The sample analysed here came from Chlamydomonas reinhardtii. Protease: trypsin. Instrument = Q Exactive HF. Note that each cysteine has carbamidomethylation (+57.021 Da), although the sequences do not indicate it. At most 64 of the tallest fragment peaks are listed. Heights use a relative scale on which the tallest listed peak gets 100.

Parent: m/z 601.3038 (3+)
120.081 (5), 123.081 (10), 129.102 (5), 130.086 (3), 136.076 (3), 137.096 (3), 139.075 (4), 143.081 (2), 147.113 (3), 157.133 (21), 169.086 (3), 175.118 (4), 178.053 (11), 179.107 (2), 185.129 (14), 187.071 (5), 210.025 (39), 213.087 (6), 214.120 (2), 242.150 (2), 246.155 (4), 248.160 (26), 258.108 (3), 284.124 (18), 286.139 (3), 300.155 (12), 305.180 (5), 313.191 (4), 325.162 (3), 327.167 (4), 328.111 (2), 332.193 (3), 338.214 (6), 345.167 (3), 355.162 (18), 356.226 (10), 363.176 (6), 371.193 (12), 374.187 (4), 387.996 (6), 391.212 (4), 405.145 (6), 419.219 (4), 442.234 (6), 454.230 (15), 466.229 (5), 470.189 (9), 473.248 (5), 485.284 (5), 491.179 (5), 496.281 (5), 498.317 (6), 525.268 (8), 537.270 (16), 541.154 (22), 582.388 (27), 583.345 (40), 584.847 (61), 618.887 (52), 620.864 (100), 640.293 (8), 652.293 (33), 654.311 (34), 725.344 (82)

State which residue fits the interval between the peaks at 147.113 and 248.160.
A difference of 101.047 is observed; it matches threonine (T), residue mass 101.048.

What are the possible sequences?
ALADPDAAVAAALDAW[Dioxidation]TK 85%

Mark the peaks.
- 129.102: y1-H2O
- 130.086: y1-NH3
- 147.113: y1
- 157.133: a2
- 185.129: b2
- 214.120: int. AAA
- 242.150: int. AAV
- 248.160: y2
- 258.108: int. DAA
- 284.124: int. ADP
- 300.155: int. LAD
- 355.162: int. PDAA
- 371.193: b4
- 374.187: y6-H2O 2+
- 454.230: y8 2+
- 466.229: y3
- 525.268: int. PDAAVA
- 537.270: y4
- 652.293: y5
- 654.311: b7
- 725.344: b8

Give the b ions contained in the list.
b2, b4, b7 and b8.

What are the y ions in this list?
y1, y2, y3, y4, y5 and y8.

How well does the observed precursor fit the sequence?
Calculated m/z: 601.3037; error: +0.1 ppm.

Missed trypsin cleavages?
It has none.